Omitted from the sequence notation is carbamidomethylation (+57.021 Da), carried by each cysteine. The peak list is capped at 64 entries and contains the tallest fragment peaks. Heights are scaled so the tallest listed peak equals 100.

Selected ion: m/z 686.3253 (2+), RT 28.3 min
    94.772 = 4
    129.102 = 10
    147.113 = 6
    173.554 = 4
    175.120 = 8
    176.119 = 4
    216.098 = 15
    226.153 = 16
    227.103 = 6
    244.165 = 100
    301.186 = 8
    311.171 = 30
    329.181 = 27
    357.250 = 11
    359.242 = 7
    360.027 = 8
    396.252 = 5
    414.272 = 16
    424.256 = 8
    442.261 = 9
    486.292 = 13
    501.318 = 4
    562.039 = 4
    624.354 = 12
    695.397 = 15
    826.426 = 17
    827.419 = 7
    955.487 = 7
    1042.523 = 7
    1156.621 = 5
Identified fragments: y1 (175.120); b2 (216.098); y3 (359.242); y5 (624.354); y6 (695.397); y7 (826.426); y8 (955.487); y9 (1042.523)
Leading candidate: TNNSEMAHQALR
Match confidence: 99%
PTMs: none; Molecular formula: C54H90N20O20S; Calculated monoisotopic mass: 1370.6361 Da; Precursor error: -0.0 ppm; Intensity explained: 23%; Protein match: P-type Ca(2+) transporter (SP_1551, A0A0H2UQU8); Organism: Streptococcus pneumoniae

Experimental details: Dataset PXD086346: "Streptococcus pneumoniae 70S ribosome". The sample was taken from Streptococcus pneumoniae TIGR4. The sample: strain: TIGR4; material: purified 70S ribosome; extract: in-gel trypsin digest, three gel slices. enzyme=trypsin. MS used: Q Exactive HF.